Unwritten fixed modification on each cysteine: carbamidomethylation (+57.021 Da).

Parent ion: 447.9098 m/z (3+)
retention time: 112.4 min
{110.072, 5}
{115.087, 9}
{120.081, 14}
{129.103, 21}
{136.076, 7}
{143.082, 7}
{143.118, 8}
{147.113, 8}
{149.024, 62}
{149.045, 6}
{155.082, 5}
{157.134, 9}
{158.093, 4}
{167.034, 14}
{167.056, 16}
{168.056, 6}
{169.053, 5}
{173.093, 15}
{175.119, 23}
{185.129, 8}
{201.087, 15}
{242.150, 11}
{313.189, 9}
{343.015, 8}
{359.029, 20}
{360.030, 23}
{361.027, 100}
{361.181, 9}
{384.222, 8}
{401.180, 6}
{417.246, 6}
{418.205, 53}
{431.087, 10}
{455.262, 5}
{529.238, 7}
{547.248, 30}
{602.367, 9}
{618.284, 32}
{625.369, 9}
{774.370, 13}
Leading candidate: AALQALGVAEGGER - 99%
Modified residues: none
Elemental formula: C56H96N18O20
Theoretical neutral mass: 1340.7048 Da
Error: +2.0 ppm
Protein's organism: Homo sapiens
Order not fixed by the main ion series: L3-Q4, G12-E13
Peak labels:
{110.072, 5} none
{115.087, 9} a2
{120.081, 14} none
{129.103, 21} none
{136.076, 7} none
{143.082, 7} b2
{143.118, 8} none
{147.113, 8} none
{149.024, 62} none
{149.045, 6} none
{155.082, 5} none
{157.134, 9} none
{158.093, 4} y1-NH3
{167.034, 14} none
{167.056, 16} none
{168.056, 6} none
{169.053, 5} none
{173.093, 15} none
{175.119, 23} y1
{185.129, 8} none
{201.087, 15} none
{242.150, 11} int ALG
{313.189, 9} int ALQ
{343.015, 8} none
{359.029, 20} none
{360.030, 23} none
{361.027, 100} none
{361.181, 9} y3
{384.222, 8} b4
{401.180, 6} y4-NH3
{417.246, 6} none
{418.205, 53} y4
{431.087, 10} none
{455.262, 5} b5
{529.238, 7} y5-H2O
{547.248, 30} y5
{602.367, 9} none
{618.284, 32} y6
{625.369, 9} b7
{774.370, 13} y8

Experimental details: Sample: Homo sapiens. Sample details: strain: HEK293T; material: cells; method: Q Exactive, data-dependent MS/MS. Protease: trypsin. Fragmentation was carried out by HCD.